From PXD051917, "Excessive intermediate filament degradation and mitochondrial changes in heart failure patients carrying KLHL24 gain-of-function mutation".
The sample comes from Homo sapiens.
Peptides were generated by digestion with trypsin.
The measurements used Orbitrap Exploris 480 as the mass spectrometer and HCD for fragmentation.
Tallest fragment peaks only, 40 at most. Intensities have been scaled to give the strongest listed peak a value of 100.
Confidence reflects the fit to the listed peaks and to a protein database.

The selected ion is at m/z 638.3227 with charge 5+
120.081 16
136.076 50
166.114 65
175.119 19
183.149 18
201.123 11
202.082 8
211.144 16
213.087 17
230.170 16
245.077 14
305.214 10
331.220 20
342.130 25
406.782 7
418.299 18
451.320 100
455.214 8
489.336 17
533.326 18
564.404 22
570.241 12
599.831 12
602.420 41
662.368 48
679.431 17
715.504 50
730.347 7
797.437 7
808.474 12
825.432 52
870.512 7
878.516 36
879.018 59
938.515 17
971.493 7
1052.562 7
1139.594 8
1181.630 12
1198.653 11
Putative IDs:
1. (tmtpro)-LDEYLNSPLPDEIDENSMEDIK(tmtpro)	firm, 99%
Elemental formula: C126[13C]14H221N27[15N]4O50S | Theoretical neutral mass: 3186.5775 Da | Precursor mass error: -0.1 ppm | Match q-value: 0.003 | Species: Homo sapiens
Ion assignments:
y1 451.320
b4 825.432
imm Y 136.076
b3 662.368
PDE internal 342.130
y2 564.404
b1 418.299
b2 533.326
PL-CO internal 183.149
PD internal 213.087
b5 938.515
y3 679.431
PL internal 211.144
DE internal 245.077
y4 808.474
PDEID internal 570.241
tag ion 305.214
LPDE internal 455.214
b7 1139.594
NS internal 202.082
b6 1052.562
a4 797.437